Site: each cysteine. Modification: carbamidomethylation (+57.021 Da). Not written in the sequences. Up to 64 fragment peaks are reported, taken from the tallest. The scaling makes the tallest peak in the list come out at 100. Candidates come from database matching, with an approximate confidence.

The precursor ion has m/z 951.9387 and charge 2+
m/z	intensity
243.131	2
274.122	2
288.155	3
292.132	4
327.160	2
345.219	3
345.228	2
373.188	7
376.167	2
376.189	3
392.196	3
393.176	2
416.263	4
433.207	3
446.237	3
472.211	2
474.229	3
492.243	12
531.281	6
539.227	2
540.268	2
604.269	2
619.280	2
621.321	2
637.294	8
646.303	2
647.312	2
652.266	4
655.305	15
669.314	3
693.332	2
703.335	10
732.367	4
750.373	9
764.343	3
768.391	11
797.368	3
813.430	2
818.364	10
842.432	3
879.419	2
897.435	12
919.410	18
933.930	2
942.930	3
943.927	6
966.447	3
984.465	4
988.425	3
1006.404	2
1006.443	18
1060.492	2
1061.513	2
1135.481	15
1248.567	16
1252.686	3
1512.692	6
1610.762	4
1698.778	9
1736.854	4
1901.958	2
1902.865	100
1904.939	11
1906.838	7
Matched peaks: internal LE = 243.131; b3-H2O = 274.122; internal SVT = 288.155; b3 = 292.132; y3 = 345.228; b4-H2O = 373.188; y4 = 416.263; b5-H2O = 474.229; b5 = 492.243; y5 = 531.281; b6-H2O = 637.294; b6 = 655.305; y7 = 703.335; b7-H2O = 750.373; b7 = 768.391; y15-H2O²⁺ = 797.368; y8 = 818.364; b8-H2O = 879.419; b8 = 897.435; y9 = 919.410; p-H2O²⁺ = 942.930; b9-H2O = 966.447; b9 = 984.465; y10-H2O = 988.425; y10 = 1006.443; y11 = 1135.481; y12 = 1248.567; y14 = 1512.692; y16 = 1698.778; p = 1902.865
Shortlist:
1. GFSVTYLESTDGDDAGIR, probability 99%
Calculated monoisotopic mass: 1901.8643 Da
Precursor error: -0.8 ppm
Bond coverage: 13 of 17
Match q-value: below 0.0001
Source protein: Peptide chain release factor 2 (prfB, B2UMD9)
Location: 120-137
Taxon: Akkermansia muciniphila
Residues whose order the peaks leave open: G1-F2, G12-D13, G16-R18

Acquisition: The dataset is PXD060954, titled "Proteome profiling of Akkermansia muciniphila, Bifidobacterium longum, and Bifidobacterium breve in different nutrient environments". This one is from Akkermansia muciniphila ATCC BAA-835. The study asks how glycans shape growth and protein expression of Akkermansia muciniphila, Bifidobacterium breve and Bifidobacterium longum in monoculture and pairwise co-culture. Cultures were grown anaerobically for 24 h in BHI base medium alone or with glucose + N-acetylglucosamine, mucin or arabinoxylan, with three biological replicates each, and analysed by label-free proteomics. Digest: trypsin. Note that the instrument was timsTOF Pro.